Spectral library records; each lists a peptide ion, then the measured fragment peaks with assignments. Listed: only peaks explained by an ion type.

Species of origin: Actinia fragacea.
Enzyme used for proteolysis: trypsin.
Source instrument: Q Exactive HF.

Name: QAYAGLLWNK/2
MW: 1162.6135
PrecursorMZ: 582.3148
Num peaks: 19
101.071 25 a1
129.102 75 y1-H2O
130.086 22 y1-NH3
136.075 100 imm(Y)
147.112 55 y1
159.091 35 imm(W)
172.107 12 a2
182.092 15 b2-H2O
200.102 11 b2
242.149 17 internal-AGL
244.129 13 y2-NH3
261.155 23 y2
346.139 10 b3-NH3
447.233 19 y3
474.197 11 b5-NH3
573.306 10 precursor-H2O(2+)
586.297 12 b6-H2O
730.420 17 y6
801.456 15 y7
Confidence: almost certain

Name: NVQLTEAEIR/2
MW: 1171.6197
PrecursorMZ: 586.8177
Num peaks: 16
101.071 23 imm(Q)
158.092 7 y1-NH3
175.119 50 y1
186.123 100 a2
214.118 31 b2
288.202 37 y2
342.176 28 b3
417.245 7 y3
471.254 17 y4-NH3
488.281 23 y4
617.323 20 y5
718.370 63 y6
831.453 62 y7
941.503 10 y8-H2O
942.488 23 y8-NH3
959.512 76 y8
Confidence: almost certain

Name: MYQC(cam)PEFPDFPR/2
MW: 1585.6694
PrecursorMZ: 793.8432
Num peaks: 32
101.071 26 imm(Q)
104.053 4 imm(M)
120.081 9 imm(F)
133.043 9 imm(C(cam))
136.075 14 imm(Y)
175.119 5 y1
213.086 3 internal-PD
227.102 6 internal-PE
261.101 5 internal-QC(cam)-CO
267.115 33 a2
272.171 9 y2
289.095 11 internal-QC(cam)
292.128 12 internal-YQ
295.110 11 b2
360.154 4 internal-FPD
374.169 4 internal-PEF
387.132 4 internal-C(cam)PE
419.238 25 y3
423.168 19 b3
452.159 3 internal-YQC(cam)
502.742 4 y8(2+)
582.758 5 y9(2+)
583.197 5 b4
631.317 31 y5
637.782 6 y10-H2O(2+)
778.385 18 y6
907.423 4 y7
1004.480 100 y8
1147.483 4 y9-NH3
1164.511 38 y9
1275.548 8 y10-NH3
1292.573 8 y10
Confidence: almost certain

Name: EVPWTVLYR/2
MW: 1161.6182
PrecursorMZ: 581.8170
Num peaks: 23
136.075 16 imm(Y)
158.092 4 y1-NH3
159.091 13 imm(W)
175.119 30 y1
201.123 51 a2
211.107 5 b2-H2O
229.118 10 b2
256.143 39 internal-PW-CO
284.138 31 internal-PW
321.155 5 y2-NH3
338.180 6 y2
367.175 6 internal-PWT-H2O
385.186 8 internal-PWT
451.264 15 y3
458.754 13 y7-H2O(2+)
467.759 33 y7(2+)
550.333 22 y4
633.366 4 y5-H2O
651.381 100 y5
819.447 8 y6-H2O
837.459 62 y6
916.498 3 y7-H2O
934.511 57 y7
Confidence: almost certain